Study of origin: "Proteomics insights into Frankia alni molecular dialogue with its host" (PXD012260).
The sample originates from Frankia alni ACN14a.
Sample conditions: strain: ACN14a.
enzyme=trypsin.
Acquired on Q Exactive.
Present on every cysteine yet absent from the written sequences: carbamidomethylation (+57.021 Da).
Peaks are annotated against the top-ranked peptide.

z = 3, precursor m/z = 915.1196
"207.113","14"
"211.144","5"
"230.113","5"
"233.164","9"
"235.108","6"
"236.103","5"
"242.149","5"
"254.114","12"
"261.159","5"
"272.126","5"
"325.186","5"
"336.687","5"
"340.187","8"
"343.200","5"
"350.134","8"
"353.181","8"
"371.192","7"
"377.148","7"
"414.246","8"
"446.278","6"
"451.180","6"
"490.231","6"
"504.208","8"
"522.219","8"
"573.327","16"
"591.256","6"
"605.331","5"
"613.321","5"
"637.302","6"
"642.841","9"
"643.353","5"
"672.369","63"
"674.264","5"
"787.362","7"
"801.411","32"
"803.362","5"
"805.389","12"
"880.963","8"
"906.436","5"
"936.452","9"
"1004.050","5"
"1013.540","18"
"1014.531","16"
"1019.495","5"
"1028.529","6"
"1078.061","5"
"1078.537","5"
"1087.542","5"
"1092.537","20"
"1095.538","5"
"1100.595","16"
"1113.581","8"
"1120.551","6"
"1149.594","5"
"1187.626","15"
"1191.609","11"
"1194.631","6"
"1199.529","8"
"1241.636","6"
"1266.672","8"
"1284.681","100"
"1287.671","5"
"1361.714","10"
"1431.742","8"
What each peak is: 446.28 (y4), 672.37 (y6), 336.69 (y6(2+)), 801.41 (y7), 1100.60 (y10), 1187.63 (y11), 1284.68 (y12), 642.84 (y12(2+)), 1431.74 (y13), 235.11 (b2), 350.13 (b3), 451.18 (b4), 522.22 (b5), 1199.53 (b11), 1266.67 (y12-H2O), 504.21 (b5-H2O), 207.11 (a2), 230.11 (int TQ), 233.16 (int LF-CO), 254.11 (int PSS-H2O), 261.16 (int LF), 272.13 (int PSS), 325.19 (int ITQ-H2O), 340.19 (int IEP), 343.20 (int ITQ), 371.19 (int PSSV), 377.15 (int TQM(+15.99)), 490.23 (int ITQM(+15.99)), 613.32 (int PSSVIE)
Call: SFDTASTITQM(+15.99)LFPSSVIEPETVAR
How sure: high
Next best: none found
Modifications: oxidation on M11 | Molecular formula: C120H191N29O42S | Theoretical neutral mass: 2742.3422 Da | Precursor mass error: -1.9 ppm | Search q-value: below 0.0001 | Protein's organism: Frankia alni | Residues the ladder does not order: S1-F2, S6-M11, S16-I18, P20-E21, T22-R25